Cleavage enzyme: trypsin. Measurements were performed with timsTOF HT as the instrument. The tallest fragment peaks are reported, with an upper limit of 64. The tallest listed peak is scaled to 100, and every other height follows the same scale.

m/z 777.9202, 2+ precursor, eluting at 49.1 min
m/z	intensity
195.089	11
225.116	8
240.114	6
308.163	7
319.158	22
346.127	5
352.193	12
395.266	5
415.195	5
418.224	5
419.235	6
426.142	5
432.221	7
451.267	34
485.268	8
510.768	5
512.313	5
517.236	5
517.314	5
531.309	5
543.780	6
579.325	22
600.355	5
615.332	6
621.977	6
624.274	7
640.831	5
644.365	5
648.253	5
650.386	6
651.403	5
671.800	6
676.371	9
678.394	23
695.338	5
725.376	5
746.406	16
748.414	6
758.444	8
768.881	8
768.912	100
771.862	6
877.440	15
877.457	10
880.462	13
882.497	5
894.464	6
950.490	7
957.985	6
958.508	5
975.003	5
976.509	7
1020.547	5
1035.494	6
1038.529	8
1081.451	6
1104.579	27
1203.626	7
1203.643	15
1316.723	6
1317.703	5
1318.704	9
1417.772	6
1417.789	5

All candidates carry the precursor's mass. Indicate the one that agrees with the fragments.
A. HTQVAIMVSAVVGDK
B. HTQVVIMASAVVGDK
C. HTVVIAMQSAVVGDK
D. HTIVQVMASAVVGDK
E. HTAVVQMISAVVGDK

Answer: D
b and y ions matched in the spectrum: 6 for A, 9 for B, 6 for C, 15 for D and 6 for E.

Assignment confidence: very high
Peak identities: 319.158 -> y(3), 352.193 -> b(3), 418.224 -> y(4), 432.221 -> b(8)-NH3^2, 451.267 -> b(4), 510.768 -> b(10)-H2O^2, 543.780 -> y(11)-H2O^2, 579.325 -> b(5), 678.394 -> b(6), 746.406 -> y(8), 768.912 -> parent-H2O^2, 877.440 -> y(9), 880.462 -> b(8), 950.490 -> b(9)-NH3, 958.508 -> y(10)-H2O, 976.509 -> y(10), 1020.547 -> b(10)-H2O, 1038.529 -> b(10), 1104.579 -> y(11), 1203.643 -> y(12), 1316.723 -> y(13), 1417.772 -> y(14)